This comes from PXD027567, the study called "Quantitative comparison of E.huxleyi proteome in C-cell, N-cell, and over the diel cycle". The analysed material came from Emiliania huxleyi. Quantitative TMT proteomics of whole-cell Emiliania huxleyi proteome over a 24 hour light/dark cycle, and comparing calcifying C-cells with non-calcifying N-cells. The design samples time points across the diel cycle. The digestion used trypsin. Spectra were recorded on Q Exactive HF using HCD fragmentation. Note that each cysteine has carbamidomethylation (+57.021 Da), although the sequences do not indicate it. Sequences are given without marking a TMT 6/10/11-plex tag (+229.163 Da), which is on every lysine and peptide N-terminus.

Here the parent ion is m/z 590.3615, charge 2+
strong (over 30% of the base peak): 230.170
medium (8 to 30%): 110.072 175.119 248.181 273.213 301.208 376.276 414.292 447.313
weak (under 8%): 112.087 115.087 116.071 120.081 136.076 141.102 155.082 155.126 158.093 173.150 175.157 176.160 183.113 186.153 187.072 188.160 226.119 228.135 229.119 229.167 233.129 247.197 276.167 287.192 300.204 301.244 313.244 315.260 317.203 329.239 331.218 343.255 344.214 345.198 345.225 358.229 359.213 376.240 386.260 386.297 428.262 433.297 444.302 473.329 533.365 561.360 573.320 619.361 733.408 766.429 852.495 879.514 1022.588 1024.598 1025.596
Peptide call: ALGFDAK
Probability correct: 0.75
Lower-ranked matches: ALFGDAK 0.15
Neutral mass: 1178.708 Da
Ions assigned, assuming the first:
whole tag: 230.170
b1: 301.208
y2: 447.313
y1: 376.276
a1: 273.213
b2: 414.292
Imm-F: 120.081
a2: 386.297
b5: 733.408
y5: 766.429
y6: 879.514